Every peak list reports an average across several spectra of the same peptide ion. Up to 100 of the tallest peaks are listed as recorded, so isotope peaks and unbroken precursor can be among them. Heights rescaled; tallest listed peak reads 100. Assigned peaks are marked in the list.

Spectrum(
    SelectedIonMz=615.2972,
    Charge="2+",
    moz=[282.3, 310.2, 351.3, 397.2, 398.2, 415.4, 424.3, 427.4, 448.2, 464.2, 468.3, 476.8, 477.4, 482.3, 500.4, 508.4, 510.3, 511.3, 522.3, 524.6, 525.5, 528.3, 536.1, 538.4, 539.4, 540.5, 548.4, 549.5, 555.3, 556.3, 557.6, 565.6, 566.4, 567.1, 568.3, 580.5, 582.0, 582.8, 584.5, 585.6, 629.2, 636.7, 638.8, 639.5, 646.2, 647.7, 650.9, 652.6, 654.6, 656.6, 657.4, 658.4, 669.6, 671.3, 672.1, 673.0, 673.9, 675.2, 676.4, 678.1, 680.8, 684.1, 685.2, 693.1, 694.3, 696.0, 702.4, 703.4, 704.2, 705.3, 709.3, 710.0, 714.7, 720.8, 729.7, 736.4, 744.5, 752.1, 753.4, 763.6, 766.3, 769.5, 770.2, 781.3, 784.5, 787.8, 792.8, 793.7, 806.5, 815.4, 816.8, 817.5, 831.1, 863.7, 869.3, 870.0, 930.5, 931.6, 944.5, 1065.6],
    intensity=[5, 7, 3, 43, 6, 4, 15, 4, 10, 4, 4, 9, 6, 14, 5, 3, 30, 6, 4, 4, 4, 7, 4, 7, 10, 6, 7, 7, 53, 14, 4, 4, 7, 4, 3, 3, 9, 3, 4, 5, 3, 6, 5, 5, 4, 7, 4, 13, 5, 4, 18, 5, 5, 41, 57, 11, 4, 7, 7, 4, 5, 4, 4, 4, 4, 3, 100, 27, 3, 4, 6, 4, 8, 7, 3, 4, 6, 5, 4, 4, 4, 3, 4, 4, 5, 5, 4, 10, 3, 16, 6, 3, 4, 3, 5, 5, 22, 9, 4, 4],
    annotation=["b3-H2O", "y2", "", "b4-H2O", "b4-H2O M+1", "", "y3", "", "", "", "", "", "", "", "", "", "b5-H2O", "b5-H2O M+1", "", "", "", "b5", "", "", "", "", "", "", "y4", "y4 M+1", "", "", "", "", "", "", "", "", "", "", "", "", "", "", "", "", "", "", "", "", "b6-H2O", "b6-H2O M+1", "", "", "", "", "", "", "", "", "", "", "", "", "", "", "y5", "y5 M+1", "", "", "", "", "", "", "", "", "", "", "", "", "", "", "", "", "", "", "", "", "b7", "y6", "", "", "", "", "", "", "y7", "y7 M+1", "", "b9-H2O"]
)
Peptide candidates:
#1 EGIDLFMNYK	0.99
Bond coverage: 6 of 9; Residues whose order the peaks leave open: E1-I3, Y9-K10

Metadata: Organism: Plasmodium falciparum. Fragmentation used: CID. MS2 resolution: low (0.5 m/z tolerance).